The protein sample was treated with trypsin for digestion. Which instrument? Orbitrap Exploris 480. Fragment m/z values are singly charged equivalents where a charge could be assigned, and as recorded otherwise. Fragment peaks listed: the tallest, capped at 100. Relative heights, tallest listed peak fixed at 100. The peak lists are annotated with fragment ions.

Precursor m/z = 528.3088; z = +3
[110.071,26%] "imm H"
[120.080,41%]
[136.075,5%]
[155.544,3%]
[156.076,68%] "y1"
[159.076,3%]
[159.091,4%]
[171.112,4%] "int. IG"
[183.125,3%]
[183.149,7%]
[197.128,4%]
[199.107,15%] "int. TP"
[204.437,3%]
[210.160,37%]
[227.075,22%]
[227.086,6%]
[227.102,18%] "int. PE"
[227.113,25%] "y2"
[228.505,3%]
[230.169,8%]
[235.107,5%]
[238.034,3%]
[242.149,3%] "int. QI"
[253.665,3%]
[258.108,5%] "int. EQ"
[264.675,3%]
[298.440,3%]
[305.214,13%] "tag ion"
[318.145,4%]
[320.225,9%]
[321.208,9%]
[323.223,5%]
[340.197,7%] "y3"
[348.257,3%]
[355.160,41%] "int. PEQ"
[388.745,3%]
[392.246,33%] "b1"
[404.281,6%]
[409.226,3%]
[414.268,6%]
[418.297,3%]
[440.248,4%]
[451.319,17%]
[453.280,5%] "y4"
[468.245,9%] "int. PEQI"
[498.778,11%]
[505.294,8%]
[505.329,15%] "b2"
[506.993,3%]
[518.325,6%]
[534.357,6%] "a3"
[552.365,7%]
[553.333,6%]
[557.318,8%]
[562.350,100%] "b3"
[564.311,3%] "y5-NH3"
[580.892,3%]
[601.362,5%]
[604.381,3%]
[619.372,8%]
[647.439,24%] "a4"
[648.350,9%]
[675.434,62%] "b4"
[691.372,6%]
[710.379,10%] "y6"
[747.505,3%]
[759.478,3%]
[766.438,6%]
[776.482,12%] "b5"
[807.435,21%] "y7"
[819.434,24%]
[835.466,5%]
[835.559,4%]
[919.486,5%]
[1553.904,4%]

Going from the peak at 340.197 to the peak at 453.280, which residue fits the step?
Observed difference: 113.083. Matching residue: leucine or isoleucine (L/I). Residue mass: 113.084.

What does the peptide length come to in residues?
The peptide is 12 residues long.

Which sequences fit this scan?
[+304.2071]-SIGLTPEQILAH [99%]

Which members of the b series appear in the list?
b1, b2, b3, b4 and b5.

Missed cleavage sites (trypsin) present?
No missed sites.

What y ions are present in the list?
y1, y2, y3, y4, y6 and y7.